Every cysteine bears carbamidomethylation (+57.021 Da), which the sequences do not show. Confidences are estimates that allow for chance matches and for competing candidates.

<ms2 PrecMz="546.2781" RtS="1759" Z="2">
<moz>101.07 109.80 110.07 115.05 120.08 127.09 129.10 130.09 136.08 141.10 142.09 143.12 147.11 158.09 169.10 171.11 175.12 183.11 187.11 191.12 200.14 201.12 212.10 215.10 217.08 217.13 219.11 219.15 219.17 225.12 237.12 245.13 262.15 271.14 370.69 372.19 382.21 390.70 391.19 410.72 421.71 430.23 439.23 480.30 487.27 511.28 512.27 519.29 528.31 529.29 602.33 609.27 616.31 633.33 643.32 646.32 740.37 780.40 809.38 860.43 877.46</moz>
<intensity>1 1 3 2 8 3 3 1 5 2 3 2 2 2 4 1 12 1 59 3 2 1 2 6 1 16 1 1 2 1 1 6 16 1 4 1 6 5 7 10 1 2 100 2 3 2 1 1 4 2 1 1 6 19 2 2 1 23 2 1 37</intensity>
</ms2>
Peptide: DVPFK[GG]ESR
Est. probability: 0.99
Competing matches: none close
Calculated mass: 1090.5407 Da; Error: +0.8 ppm; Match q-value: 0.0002; Protein: Maestro heat-like repeat-containing protein family member 1 (MROH1, Q8NDA8)
Matched peaks: 175.12 [y1+]; 262.15 [y2+]; 391.19 [y3+]; 633.33 [y4+]; 780.40 [y5+]; 390.70 [y5++]; 877.46 [y6+]; 439.23 [y6++]; 215.10 [b2+]; 158.09 [y1-NH3+]; 616.31 [y4-NH3+]; 860.43 [y6-NH3+]; 430.23 [y6-H2O++]; 187.11 [a2+]; 217.08 [int. ES]; 217.13 [int. PF-CO]; 245.13 [int. PF]; 372.19 [int. K[GG]E]; 487.27 [int. PFK[GG]]; 120.08 [imm(F)]

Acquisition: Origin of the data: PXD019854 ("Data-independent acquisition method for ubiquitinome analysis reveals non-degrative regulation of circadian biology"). Organism of origin: Homo sapiens. Sample details: strain: U2OS; material: cells; treatment: MG132 (proteasome inhibitor); dose: 10 µM; time: 4 h; medium: DMEM with 10% fetal bovine serum; extract: diGly (K-ε-GG) antibody enrichment; fraction: pool P1. Proteins were subjected to digestion with trypsin. The spectra come from Q Exactive, and fragmentation was by HCD.